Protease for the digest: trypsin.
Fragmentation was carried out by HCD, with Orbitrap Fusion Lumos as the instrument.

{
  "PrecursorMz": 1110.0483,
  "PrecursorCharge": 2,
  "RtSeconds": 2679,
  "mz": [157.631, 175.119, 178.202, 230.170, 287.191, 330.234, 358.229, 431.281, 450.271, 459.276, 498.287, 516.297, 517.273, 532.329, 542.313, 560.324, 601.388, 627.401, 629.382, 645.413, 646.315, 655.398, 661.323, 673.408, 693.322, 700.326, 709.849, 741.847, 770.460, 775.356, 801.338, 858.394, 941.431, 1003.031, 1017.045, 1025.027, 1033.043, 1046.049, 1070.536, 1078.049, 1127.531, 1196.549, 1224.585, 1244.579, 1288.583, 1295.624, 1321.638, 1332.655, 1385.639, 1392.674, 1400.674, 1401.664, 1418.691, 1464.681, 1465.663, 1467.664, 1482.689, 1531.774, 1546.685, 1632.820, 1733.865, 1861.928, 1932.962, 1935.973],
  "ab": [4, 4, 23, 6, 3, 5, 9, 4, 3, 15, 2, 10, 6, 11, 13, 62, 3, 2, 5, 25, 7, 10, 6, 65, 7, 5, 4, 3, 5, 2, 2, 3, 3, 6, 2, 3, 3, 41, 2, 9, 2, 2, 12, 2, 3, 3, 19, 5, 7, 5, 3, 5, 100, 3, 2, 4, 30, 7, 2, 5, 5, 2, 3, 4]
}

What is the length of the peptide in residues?
Residue count: 18.

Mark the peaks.
ion	m/z
y1	175.119
tag ion	230.170
b1	287.191
a2	330.234
b2	358.229
a3	431.281
b3	459.276
y4	517.273
a4	532.329
b4-H2O	542.313
b4	560.324
a5	645.413
y5	646.315
b5-H2O	655.398
b5	673.408
b6	770.460
y6	775.356
y7-CH4SO	858.394
precursor-CH4SO^2+	1078.049
y11-CH4SO	1288.583
y12-CH4SO	1385.639
y13-CH4SO	1482.689
y13	1546.685

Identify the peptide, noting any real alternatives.
1. [TMT6plex]-GATTLPPPSVM[Oxidation]M[Oxidation]EEVNER | very strong, 99%

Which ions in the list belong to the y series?
y1, y4, y5, y6 and y13.

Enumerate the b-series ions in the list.
b1, b2, b3, b4, b5 and b6.

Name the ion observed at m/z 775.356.
m/z 775.356 corresponds to y6, i.e. the last 6 residues (EEVNER), charge 1+.

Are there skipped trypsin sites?
No missed cleavages.